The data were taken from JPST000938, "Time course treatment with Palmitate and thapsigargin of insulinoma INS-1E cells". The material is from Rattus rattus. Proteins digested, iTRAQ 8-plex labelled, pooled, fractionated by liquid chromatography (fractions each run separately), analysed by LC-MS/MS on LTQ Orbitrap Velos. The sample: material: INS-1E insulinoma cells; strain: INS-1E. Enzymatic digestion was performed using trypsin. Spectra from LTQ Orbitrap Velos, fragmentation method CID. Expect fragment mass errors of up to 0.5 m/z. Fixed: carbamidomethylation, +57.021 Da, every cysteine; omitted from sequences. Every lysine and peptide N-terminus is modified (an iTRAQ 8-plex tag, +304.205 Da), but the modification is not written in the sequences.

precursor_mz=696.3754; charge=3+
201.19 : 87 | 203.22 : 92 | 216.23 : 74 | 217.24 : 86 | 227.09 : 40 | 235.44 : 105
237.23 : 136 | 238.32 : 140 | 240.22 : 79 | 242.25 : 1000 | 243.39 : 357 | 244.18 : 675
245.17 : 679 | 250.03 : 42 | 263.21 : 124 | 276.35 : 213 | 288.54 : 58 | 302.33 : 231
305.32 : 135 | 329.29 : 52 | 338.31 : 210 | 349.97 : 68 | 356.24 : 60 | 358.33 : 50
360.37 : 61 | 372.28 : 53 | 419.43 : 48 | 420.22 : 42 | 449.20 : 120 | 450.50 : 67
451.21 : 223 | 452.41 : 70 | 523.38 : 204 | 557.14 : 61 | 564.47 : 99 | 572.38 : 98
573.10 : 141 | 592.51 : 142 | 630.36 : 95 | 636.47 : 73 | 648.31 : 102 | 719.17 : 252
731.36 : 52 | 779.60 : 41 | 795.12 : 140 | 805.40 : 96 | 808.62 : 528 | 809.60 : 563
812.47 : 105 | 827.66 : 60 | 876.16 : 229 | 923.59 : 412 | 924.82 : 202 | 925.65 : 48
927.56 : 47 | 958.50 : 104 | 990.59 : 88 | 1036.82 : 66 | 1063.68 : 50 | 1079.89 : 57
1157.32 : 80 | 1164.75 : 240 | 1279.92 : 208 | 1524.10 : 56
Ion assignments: y2+ at 338.31, y5++ at 356.24, y4+ at 564.47, b3-H2O+ at 630.36, b3+ at 648.31, y6+ at 808.62, y7+ or b5+ at 923.59, b6+ at 1036.82, y9+ or b7+ at 1164.75
Candidate: DLDFQLQDPFLLYR
Certainty: 0.99
Theoretical neutral mass: 2086.1042 Da | Precursor mass error: +0.1 ppm | Intensity explained: 18% | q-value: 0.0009 | Precursor neutral mass: 2086.104 Da | Residues the ladder does not order: D1-D3, F4-L6, Q7-D8, Y13-R14